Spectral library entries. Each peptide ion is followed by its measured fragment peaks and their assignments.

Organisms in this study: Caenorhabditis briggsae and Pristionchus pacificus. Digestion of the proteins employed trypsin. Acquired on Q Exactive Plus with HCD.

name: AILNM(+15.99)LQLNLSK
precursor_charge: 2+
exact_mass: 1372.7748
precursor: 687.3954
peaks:
120.081 / 7
129.102 / 10 y1-H2O
130.086 / 6 y1-NH3
136.076 / 4
147.113 / 18 y1
157.134 / 100 a2
185.129 / 96 b2
200.139 / 5 int. LN-CO
211.108 / 4
228.134 / 19 int. LN
234.145 / 41 y2
253.191 / 5
262.086 / 11 int. NM(+15.99)
298.213 / 14 b3
347.229 / 14 y3
375.170 / 13 int. LNM(+15.99)
412.255 / 5 b4
461.272 / 24 y4
481.772 / 7 y8(2+)
538.792 / 16 y9(2+)
542.265 / 6 b5-NH3
554.823 / 8
559.291 / 7 b5
563.337 / 5 y10-CH4SO(2+)
574.356 / 24 y5
586.823 / 6 y10-NH3(2+)
595.335 / 23 y10(2+)
616.310 / 4
646.883 / 5
655.401 / 5
685.391 / 6 y6-NH3
702.415 / 25 y6
815.499 / 31 y7
898.537 / 5 y8-CH4SO
962.534 / 18 y8
1012.581 / 11 y9-CH4SO
1059.552 / 4 y9-NH3
1076.578 / 35 y9
1125.664 / 8 y10-CH4SO
1189.662 / 20 y10
Match confidence: almost certain

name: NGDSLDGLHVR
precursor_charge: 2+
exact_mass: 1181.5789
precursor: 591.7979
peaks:
84.082 / 57
86.097 / 100 Imm-L/I
87.056 / 20 a1
88.040 / 22 Imm-D
101.072 / 18
110.072 / 24 Imm-H
114.092 / 30
120.081 / 39
129.103 / 93
133.061 / 17
136.076 / 21
147.113 / 31
172.072 / 43 b2
172.108 / 34
175.119 / 49 y1
191.085 / 45
199.181 / 34
207.114 / 20
219.080 / 39
240.135 / 23
287.099 / 29 b3
355.071 / 34
411.246 / 35 y3
451.230 / 24
457.233 / 38
564.316 / 32
574.273 / 28
581.353 / 50 y5
582.780 / 31
583.294 / 50
679.343 / 19
696.377 / 57 y6
809.462 / 21 y7
849.456 / 17
851.395 / 33
896.491 / 34 y8
913.457 / 39
925.480 / 30
965.427 / 43
1054.514 / 21
Match confidence: almost certain

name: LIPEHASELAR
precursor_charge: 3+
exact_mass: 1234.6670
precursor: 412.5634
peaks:
86.097 / 100 Imm-L/I
110.072 / 20 Imm-H
120.081 / 11
129.102 / 5
136.076 / 7
146.060 / 4
147.113 / 4
157.134 / 13 int. LA-CO
159.092 / 4
173.129 / 3
175.119 / 8 y1
185.129 / 5 int. LA
199.108 / 10 int. PE-CO
199.181 / 69 a2
201.124 / 3
209.105 / 4 int. HA
227.103 / 7 int. PE
227.175 / 12 b2
246.156 / 3 y2
267.109 / 3 int. EH
331.170 / 3
337.174 / 8 y9(3+)
358.182 / 3
359.241 / 5 y3
364.161 / 6 int. PEH
366.139 / 4
392.209 / 48 y7(2+)
447.726 / 5 y8-H2O(2+)
456.730 / 8 y8(2+)
461.723 / 9
462.218 / 3
496.252 / 4 y9-H2O(2+)
505.257 / 56 y9(2+)
510.256 / 4
563.295 / 3
575.316 / 14 y5
638.350 / 7
646.352 / 21 y6
783.410 / 12 y7
912.453 / 4 y8
Match confidence: almost certain

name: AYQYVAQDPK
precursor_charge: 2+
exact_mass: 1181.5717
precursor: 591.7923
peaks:
84.045 / 21 Imm-Q-NH3
84.081 / 7 Imm-K-NH3
86.097 / 8
101.071 / 79 Imm-Q
129.103 / 12 y1-H2O
136.076 / 58 Imm-Y
147.113 / 9 y1
207.113 / 100 a2
226.155 / 7 y2-H2O
235.108 / 40 b2
235.145 / 5 int. YV-CO
244.094 / 5 int. QD
244.166 / 99 y2
247.108 / 4
252.135 / 6
263.140 / 5 int. YV
264.136 / 9 int. YQ-CO
292.129 / 19 int. YQ
315.130 / 9 int. AQD
355.071 / 9
359.192 / 12 y3
363.166 / 36 b3
374.173 / 6
414.200 / 7 int. VAQD
465.738 / 30 y8-H2O(2+)
487.253 / 11 y4
525.273 / 13
525.605 / 8
526.228 / 8 b4
527.258 / 5
558.289 / 48 y5
564.296 / 5
577.262 / 11
657.357 / 41 y6
687.310 / 12
688.302 / 6
705.322 / 6
820.419 / 65 y7
931.454 / 15 y8-NH3
948.480 / 25 y8
Match confidence: almost certain

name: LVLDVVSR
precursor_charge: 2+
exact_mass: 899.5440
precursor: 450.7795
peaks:
68.037 / 4
68.042 / 4
70.066 / 8
72.082 / 30 Imm-V
76.485 / 2
76.490 / 3
84.081 / 4
86.097 / 92 Imm-L/I
110.072 / 7
120.081 / 35
129.103 / 4
130.065 / 8
133.986 / 6
134.994 / 12
136.076 / 11
136.989 / 4
147.113 / 5
170.061 / 5
175.119 / 8 y1
183.150 / 7
185.165 / 100 a2
201.123 / 4 int. LD-CO
210.025 / 2
213.160 / 48 b2
229.119 / 4 int. LD
234.144 / 3
262.119 / 2
262.151 / 3 y2
283.144 / 7
320.135 / 2
328.187 / 3 int. VLD
338.146 / 4
361.220 / 7 y3
460.287 / 17 y4
516.269 / 4
575.315 / 28 y5
589.357 / 7
688.399 / 82 y6
752.417 / 4
787.468 / 8 y7
Match confidence: almost certain

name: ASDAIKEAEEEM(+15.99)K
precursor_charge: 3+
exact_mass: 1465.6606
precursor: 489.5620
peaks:
102.056 / 18 Imm-E
104.053 / 17 Imm-M
110.072 / 12
113.071 / 20
120.081 / 19
129.102 / 100 y1-H2O
130.087 / 16 y1-NH3
131.082 / 78 a2
141.066 / 13 b2-H2O
147.113 / 27 y1
157.133 / 14
159.077 / 69 b2
173.129 / 21
175.119 / 13
201.124 / 12
203.066 / 11 int. SD
217.137 / 35
256.092 / 15 b3-H2O
274.104 / 30 b3
294.148 / 15 y2
380.716 / 17
457.208 / 12
505.230 / 33 y8(2+)
552.233 / 12 y4
561.772 / 22 y9(2+)
597.290 / 28 y10(2+)
605.327 / 11
621.303 / 16
622.804 / 33 y11-CH4SO(2+)
654.804 / 78 y11(2+)
666.322 / 23 y12-CH4SO(2+)
698.319 / 61 y12(2+)
699.313 / 15
733.394 / 16
750.343 / 14
752.314 / 18 y6
817.355 / 13 y7-CH4SO
846.471 / 13
881.358 / 22 y7
1009.444 / 18 y8
Match confidence: almost certain